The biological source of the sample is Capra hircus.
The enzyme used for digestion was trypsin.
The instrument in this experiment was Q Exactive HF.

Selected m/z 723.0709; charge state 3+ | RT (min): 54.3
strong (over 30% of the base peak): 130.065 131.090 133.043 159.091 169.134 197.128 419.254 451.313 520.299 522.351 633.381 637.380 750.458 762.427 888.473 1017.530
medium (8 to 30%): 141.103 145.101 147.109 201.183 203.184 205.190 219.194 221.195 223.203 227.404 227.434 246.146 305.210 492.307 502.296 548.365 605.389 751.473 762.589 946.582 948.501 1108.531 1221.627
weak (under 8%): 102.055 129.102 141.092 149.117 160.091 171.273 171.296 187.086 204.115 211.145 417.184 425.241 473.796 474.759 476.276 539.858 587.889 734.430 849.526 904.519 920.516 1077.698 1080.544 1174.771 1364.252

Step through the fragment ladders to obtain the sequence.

Taking the precursor at m/z 723.0709 with its charge of 3+, we get a neutral mass of 2166.191 Da.

The y ladder begins at 19.018 (water plus a proton) and is read from the C-terminus:
y1 451.313: +432.295 = K(+304.21)
y2 522.351: +71.038 = A
y3 637.380: +115.029 = D
y4 750.458: +113.078 = L/I
y5 849.526: +99.068 = V
y6 946.582: +97.056 = P
From the final y ion to the whole peptide (MH+): 1220.62 = a stretch that the mass alone does not identify

b series read N-terminus first; origin at a proton (1.007):
b1 419.254: +418.247 = N with the terminal +304.21
b2 520.299: +101.045 = T
b3 633.381: +113.082 = L/I
b4 762.427: +129.046 = E
b5 948.501: +186.074 = W
b6 1108.531: +160.030 = C(+57.02)
b7 1221.627: +113.096 = L/I

Peptide matched to the spectrum: [+304.2054]-NTLEWC[+57.0215]LPVIDAK[+304.2054], computed mass 2166.197 Da. The steps do not tell L from I, so the letters chosen there are not shown by the ladders.

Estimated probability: 99%
Peak identities: {"b4": 762.427, "int PV-CO": 169.134, "imm. W": 159.091, "y2": 522.351, "int PV": 197.128, "y1": 451.313, "b3": 633.381, "b2": 520.299, "y3": 637.380, "b1": 419.254, "imm. C(cam)": 133.043, "y4": 750.458, "y6": 946.582, "b5": 948.501, "b6": 1108.531, "cleaved tag": 305.210, "a3": 605.389, "b2-H2O": 502.296, "b7": 1221.627, "a2": 492.307, "imm. E": 102.055, "a4": 734.430, "a6": 1080.544, "y6 2+": 473.796, "y5": 849.526}